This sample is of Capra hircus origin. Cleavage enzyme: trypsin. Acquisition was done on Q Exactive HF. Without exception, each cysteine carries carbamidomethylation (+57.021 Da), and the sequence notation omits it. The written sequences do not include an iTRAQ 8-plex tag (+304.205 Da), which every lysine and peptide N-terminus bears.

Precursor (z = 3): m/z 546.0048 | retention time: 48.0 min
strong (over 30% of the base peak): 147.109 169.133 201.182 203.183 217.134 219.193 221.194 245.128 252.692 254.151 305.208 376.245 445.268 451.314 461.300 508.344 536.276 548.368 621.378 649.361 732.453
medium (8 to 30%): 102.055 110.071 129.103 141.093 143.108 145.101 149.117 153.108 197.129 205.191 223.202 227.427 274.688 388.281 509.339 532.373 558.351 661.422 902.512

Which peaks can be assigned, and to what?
{"y1 +K": 451.314, "y2 +G": 508.344, "b1 +A": 376.245, "b2 +C": 536.276, "b3 +I": 649.361, "b6 +PVG": 902.512, "a3": 621.378, "cleaved tag": 305.208}

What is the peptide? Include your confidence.
* ACIPVGLLGK [99%]